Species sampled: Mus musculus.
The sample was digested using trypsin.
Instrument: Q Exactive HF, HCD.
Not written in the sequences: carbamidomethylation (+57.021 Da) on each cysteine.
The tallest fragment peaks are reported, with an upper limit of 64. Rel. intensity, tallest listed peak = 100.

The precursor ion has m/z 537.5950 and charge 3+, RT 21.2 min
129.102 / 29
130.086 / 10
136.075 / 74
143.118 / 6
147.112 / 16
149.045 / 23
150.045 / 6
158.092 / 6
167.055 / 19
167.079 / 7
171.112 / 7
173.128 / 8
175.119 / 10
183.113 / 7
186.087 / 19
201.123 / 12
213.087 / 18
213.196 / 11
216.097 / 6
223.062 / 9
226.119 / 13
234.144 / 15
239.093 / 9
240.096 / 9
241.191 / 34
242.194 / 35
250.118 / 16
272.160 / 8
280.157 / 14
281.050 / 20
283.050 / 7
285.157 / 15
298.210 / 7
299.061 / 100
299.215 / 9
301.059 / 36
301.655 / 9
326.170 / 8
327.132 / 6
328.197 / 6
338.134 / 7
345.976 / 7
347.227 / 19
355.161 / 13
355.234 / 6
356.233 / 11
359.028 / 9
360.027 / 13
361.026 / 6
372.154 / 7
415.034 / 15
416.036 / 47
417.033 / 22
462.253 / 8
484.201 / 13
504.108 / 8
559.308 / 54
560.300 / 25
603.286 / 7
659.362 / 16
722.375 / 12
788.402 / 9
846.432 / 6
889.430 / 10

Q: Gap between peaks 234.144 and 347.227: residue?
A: They sit 113.083 apart, and that matches leucine or isoleucine (L/I) (residue mass 113.084).

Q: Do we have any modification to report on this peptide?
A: No modification to report.

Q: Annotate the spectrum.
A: 129.102: y1-H2O | 130.086: y1-NH3 | 136.075: Y immonium | 147.112: y1 | 234.144: y2 | 250.118: a2 | 280.157: y5++ | 326.170: internal-PDL | 347.227: y3 | 355.161: internal-PQE | 462.253: y4 | 484.201: internal-PQEE | 559.308: y5 | 603.286: y10++ | 722.375: y6

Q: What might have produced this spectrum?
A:
  NYKPQEEYPDLSK - 99%

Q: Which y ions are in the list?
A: y1, y2, y3, y4, y5, y6 and y10.

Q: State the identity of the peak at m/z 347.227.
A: That's y3 at m/z 347.227, in other words the last 3 residues (LSK), charge 1+.

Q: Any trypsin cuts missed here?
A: Missed cleavages: none.

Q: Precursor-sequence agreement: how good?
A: From the calculated m/z, 537.5947, an error of +0.5 ppm follows.